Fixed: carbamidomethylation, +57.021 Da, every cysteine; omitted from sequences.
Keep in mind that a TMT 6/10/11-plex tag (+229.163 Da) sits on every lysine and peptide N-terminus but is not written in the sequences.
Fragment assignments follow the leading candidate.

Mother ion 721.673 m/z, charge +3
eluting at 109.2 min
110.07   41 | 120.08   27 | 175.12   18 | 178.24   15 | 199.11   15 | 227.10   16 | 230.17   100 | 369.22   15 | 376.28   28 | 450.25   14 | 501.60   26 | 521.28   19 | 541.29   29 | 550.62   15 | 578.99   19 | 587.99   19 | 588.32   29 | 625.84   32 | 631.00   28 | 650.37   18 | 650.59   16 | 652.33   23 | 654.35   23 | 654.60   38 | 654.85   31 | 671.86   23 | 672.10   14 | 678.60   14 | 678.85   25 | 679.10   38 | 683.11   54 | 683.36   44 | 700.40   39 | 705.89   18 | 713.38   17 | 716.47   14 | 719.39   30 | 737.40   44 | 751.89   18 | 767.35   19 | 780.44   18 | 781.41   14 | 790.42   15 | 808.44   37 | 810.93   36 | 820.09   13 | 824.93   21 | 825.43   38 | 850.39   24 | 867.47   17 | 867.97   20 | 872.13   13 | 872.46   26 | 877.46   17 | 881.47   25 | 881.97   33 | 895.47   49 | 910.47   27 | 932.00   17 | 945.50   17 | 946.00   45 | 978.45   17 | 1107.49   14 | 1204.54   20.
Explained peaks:
ion	m/z
y1 +R	175.12
y3 +FQ	450.25
y4 +A	521.28
y5 +M	652.33
y6 +D	767.35
b4	650.37
b5 +S	737.40
b6 +A	808.44
b7 +S	895.47
y7-CH4SO	850.39
y8-CH4SO	978.45
y9-CH4SO	1107.49
y10-CH4SO	1204.54
b5-H2O	719.39
b7-H2O	877.46
a6	780.44
a7	867.47
imm(F)	120.08
intact tag	230.17
Peptide: VSFSSASPEQM(+15.99)DMAFQR, high
Modified residues: oxidation on M11
Elemental formula: C89[13C]4H144N23[15N]O31S2
Theoretical neutral mass: 2161.9975 Da
Explained intensity: 32%
Bond coverage: 9 of 16
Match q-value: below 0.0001
Measured neutral mass: 2161.997 Da
Order not shown by the fragments: V1-S4, P8-M11, F15-Q16

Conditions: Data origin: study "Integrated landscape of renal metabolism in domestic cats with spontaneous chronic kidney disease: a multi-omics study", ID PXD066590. Organism: Felis catus. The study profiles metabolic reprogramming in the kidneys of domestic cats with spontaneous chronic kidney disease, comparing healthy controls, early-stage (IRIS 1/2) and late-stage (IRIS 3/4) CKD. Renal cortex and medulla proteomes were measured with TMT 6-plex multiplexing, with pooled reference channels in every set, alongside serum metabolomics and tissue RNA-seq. Experimental condition: material: kidney medulla. Cleavage enzyme: trypsin. The spectra were recorded on Orbitrap Fusion Lumos.